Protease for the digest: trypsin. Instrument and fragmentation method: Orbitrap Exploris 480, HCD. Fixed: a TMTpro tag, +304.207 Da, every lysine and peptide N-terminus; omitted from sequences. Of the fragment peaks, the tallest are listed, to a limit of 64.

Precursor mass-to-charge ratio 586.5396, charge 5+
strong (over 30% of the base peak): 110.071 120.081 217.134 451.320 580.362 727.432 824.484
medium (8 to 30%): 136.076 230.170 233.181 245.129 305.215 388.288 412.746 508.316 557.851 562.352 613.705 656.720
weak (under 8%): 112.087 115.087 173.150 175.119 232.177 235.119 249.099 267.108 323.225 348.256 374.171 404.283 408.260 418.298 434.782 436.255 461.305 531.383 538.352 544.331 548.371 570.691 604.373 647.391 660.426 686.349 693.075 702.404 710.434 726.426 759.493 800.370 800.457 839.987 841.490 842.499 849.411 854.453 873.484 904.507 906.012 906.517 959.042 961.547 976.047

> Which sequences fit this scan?
MKFVYKEEHPFEK
Confidence in the match: confident, 99%
Could also be: nothing close

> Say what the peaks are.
[(110.071, "immonium H"), (120.081, "immonium F"), (136.076, "immonium Y"), (217.134, "internal PF-CO"), (235.119, "internal HP"), (245.129, "internal PF"), (249.099, "internal EH-H2O"), (267.108, "internal EH"), (305.215, "whole tag"), (374.171, "internal PFE"), (408.260, "a1"), (412.746, "y4²⁺"), (434.782, "b2²⁺"), (436.255, "b1"), (451.320, "y1"), (508.316, "b3²⁺"), (557.851, "b4²⁺"), (562.352, "y2-H2O"), (570.691, "b6³⁺"), (580.362, "y2"), (613.705, "b7³⁺"), (656.720, "b8³⁺"), (702.404, "b9³⁺"), (727.432, "y3"), (824.484, "y4"), (854.453, "internal YKEE"), (961.547, "y5")]

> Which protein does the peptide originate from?
Gamma-aminobutyric acid receptor-associated protein (GABARAP, O95166), residues 1 to 13.

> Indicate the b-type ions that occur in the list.
b1, b2, b3, b4, b6, b7, b8 and b9.

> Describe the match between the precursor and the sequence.
The expected m/z is 586.5418, making the error -3.7 ppm.

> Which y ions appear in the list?
y1, y2, y3, y4 and y5.